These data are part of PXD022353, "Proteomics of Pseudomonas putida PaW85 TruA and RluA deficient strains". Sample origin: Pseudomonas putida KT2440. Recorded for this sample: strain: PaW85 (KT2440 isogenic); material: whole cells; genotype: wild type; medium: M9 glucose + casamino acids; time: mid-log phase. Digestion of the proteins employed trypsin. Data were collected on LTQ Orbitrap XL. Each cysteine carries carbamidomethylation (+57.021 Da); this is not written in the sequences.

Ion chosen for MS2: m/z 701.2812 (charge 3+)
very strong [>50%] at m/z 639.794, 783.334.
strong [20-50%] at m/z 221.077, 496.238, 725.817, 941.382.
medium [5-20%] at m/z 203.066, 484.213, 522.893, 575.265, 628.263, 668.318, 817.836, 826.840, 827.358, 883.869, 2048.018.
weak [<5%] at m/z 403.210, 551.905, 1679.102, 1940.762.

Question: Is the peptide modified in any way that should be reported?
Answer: Negative.

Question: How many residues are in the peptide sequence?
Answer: The peptide is 19 residues long.

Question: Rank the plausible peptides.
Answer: {"RERPEHADSAEGDDSNDSD": "99%"}

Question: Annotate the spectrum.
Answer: {"y2 +SD": 221.077, "b6^2": 403.210, "b8^2 +AD": 496.238, "b10^2 +SA": 575.265, "b11^2 +E": 639.794, "b13^2 +GD": 725.817, "b14^2 +D": 783.334, "b15^2 +S": 826.840, "b16^2 +N": 883.869, "b17^2 +D": 941.382, "y2-H2O": 203.066, "b15-H2O^2": 817.836}

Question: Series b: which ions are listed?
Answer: b6, b8, b10, b11, b13, b14, b15, b16 and b17.

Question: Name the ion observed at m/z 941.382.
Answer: It is b17^2 at m/z 941.382: the first 17 residues (RERPEHADSAEGDDSND), charge 2+.

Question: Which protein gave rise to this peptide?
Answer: Small ribosomal subunit protein bS6 (rpsF, Q88DE8), residues 116 to 134.

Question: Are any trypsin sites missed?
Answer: The sequence shows 1: after R1.